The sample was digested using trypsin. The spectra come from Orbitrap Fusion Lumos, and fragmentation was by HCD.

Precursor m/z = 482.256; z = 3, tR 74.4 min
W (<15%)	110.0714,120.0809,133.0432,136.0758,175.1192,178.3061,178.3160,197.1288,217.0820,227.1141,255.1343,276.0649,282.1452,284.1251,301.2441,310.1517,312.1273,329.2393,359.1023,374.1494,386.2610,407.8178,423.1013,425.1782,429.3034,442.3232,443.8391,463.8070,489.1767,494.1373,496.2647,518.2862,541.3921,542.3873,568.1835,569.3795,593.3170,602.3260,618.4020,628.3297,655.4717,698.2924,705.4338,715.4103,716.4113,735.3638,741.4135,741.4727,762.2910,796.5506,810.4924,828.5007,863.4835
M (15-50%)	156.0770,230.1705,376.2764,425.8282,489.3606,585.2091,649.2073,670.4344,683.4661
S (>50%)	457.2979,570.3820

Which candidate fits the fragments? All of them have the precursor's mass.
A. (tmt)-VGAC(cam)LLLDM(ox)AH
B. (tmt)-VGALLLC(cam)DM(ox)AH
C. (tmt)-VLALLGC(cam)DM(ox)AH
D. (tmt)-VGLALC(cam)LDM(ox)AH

Answer: B ((tmt)-VGALLLC(cam)DM(ox)AH).

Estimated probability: 0.99
Peak labels: {"Imm-H": 110.0714, "Imm-C(cam)": 133.0432, "y(1)+": 156.0770, "y(2)+": 227.1141, "tag ion": 230.1705, "internal C(cam)D": 276.0649, "a(1)+": 301.2441, "y(3)-CH4SO+": 310.1517, "b(1)+": 329.2393, "y(3)+": 374.1494, "b(2)+": 386.2610, "internal C(cam)DM(ox)": 423.1013, "y(4)-CH4SO+": 425.1782, "a(3)+": 429.3034, "b(3)+": 457.2979, "y(4)+": 489.1767, "internal C(cam)DM(ox)A": 494.1373, "a(4)+": 542.3873, "b(4)+": 570.3820, "y(5)-CH4SO+": 585.2091, "y(5)+": 649.2073, "a(5)+": 655.4717, "b(5)+": 683.4661, "y(6)-CH4SO+": 698.2924, "y(6)+": 762.2910, "b(6)+": 796.5506}